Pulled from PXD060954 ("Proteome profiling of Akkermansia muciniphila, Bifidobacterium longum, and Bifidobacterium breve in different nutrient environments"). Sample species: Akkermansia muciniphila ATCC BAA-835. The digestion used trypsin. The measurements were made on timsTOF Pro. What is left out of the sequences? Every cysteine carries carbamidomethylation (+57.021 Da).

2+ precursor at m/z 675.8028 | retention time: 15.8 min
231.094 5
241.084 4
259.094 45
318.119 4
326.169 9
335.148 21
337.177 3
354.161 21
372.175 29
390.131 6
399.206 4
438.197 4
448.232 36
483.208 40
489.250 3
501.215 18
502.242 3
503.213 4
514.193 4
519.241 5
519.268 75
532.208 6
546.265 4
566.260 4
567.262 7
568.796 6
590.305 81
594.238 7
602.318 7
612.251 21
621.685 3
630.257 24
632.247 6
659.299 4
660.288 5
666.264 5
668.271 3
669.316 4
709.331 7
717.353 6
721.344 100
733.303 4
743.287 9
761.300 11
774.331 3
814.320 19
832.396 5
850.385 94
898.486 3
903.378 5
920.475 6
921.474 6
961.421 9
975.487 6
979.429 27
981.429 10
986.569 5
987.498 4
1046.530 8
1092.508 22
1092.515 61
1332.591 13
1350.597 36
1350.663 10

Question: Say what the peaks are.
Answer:
y2 +CR: 335.148
y3 +I: 448.232
y4 +A: 519.268
y5 +A: 590.305
y6 +M: 721.344
y7 +E: 850.385
y8 +E: 979.429
y9 +L: 1092.515
b2 +EE: 259.094
b3 +L: 372.175
b4 +E: 501.215
b5 +E: 630.257
b6 +M: 761.300
b8 +AA: 903.378
y2-17: 318.119
y4-17: 502.242
y8-18: 961.421
b2-18: 241.084
b3-18: 354.161
b4-18: 483.208
b5-18: 612.251
b6-18: 743.287
b7-18: 814.320
a2: 231.094
a6: 733.303
precursor: 1350.597
int. EEM: 390.131
int. LEEM: 503.213

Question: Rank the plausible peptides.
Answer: EELEEMAAICR 0.99

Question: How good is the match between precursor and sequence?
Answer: By calculation the m/z is 675.8050, which means an error of -3.3 ppm.